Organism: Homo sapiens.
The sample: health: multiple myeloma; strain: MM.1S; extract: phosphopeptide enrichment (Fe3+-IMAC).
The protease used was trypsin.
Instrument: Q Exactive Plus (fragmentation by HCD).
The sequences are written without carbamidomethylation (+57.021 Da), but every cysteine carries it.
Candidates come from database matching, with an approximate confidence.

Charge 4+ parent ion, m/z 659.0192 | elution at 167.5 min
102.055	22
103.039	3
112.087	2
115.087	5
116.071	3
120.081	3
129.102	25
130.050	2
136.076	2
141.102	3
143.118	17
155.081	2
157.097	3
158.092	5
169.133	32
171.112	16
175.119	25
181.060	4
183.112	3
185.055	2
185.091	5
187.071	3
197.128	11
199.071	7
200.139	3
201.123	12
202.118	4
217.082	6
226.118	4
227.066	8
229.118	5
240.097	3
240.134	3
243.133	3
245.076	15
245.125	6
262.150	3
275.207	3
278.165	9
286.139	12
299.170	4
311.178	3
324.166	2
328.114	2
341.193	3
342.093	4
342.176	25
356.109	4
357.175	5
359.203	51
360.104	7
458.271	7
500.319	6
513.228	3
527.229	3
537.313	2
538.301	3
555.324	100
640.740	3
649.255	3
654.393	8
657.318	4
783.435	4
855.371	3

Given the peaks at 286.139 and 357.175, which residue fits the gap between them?
The gap is 71.036, which matches alanine (A), residue mass 71.037.

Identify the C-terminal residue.
Arginine, symbol R.

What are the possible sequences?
{"VADAKGDS(+79.97)ES(+79.97)EEDEDLEVPVPSR": "99%"}

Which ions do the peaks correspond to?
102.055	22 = E immonium
103.039	3 = ?
112.087	2 = R-NH3 immonium
115.087	5 = ?
116.071	3 = ?
120.081	3 = ?
129.102	25 = ?
130.050	2 = ?
136.076	2 = ?
141.102	3 = ?
143.118	17 = a2
155.081	2 = ?
157.097	3 = int(PS-CO)
158.092	5 = y1-NH3
169.133	32 = int(VP-CO)
171.112	16 = b2
175.119	25 = y1
181.060	4 = ?
183.112	3 = ?
185.055	2 = ?
185.091	5 = int(PS)
187.071	3 = int(AD)
197.128	11 = int(VP)
199.071	7 = ?
200.139	3 = int(AK)
201.123	12 = int(DL-CO)
202.118	4 = ?
217.082	6 = int(ED-CO)
226.118	4 = ?
227.066	8 = int(ED-H2O)
229.118	5 = int(DL)
240.097	3 = ?
240.134	3 = ?
243.133	3 = int(LE)
245.076	15 = int(ED)
245.125	6 = y2-NH3
262.150	3 = y2
275.207	3 = ?
278.165	9 = y5++
286.139	12 = b3
299.170	4 = ?
311.178	3 = ?
324.166	2 = ?
328.114	2 = ?
341.193	3 = y3-H2O
342.093	4 = int(DED-H2O)
342.176	25 = y3-NH3
356.109	4 = ?
357.175	5 = b4
359.203	51 = y3
360.104	7 = int(DED)
458.271	7 = y4
500.319	6 = ?
513.228	3 = ?
527.229	3 = ?
537.313	2 = y5-H2O
538.301	3 = y5-NH3
555.324	100 = y5
640.740	3 = b12-H3PO4++
649.255	3 = ?
654.393	8 = y6
657.318	4 = b7
783.435	4 = y7
855.371	3 = ?